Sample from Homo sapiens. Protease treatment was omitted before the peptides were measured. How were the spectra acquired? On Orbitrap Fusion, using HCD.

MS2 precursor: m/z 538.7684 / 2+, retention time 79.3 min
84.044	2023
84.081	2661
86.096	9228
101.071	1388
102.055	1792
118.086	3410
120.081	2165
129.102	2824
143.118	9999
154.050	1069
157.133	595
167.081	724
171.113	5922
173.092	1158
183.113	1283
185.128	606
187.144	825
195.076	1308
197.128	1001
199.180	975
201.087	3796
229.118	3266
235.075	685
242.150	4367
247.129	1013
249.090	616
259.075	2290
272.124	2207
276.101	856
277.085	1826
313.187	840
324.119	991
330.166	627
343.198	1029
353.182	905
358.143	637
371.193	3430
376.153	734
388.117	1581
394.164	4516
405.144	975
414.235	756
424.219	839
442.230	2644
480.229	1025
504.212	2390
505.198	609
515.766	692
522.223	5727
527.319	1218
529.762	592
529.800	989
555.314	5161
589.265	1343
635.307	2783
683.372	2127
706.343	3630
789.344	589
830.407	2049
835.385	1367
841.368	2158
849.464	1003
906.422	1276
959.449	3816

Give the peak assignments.
118.09 y1, 247.13 y2, 394.16 y3, 522.22 y4, 635.31 y5, 706.34 y6, 835.39 y7, 906.42 y8, 171.11 b2, 242.15 b3, 371.19 b4, 442.23 b5, 555.31 b6, 683.37 b7, 830.41 b8, 959.45 b9, 229.12 y2-H2O, 330.17 y3-CH4SO, 376.15 y3-H2O, 504.21 y4-H2O, 505.20 y4-NH3, 353.18 b4-H2O, 424.22 b5-H2O, 143.12 a2, 343.20 a4, 414.24 a5, 527.32 a6, 529.76 prec-H2O++, 157.13 internal LA-CO, 173.09 internal AE-CO, 185.13 internal LA, 201.09 internal AE, 249.09 internal M(+15.99)E-CO, 259.08 internal M(+15.99)E-H2O, 272.12 internal AEA, 276.10 internal QM(+15.99), 277.09 internal M(+15.99)E, 313.19 internal ALQ, 405.14 internal QM(+15.99)E, 84.04 imm(E-H2O), 86.10 imm(L/I), 101.07 imm(Q), 102.06 imm(E)

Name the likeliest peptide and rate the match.
GLAEALQM(+15.99)EV, probability 99%

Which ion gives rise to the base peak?
m/z 143.118 = a2; the first 2 residues (GL), charge 1+, minus CO.

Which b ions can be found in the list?
b2, b3, b4, b5, b6, b7, b8 and b9.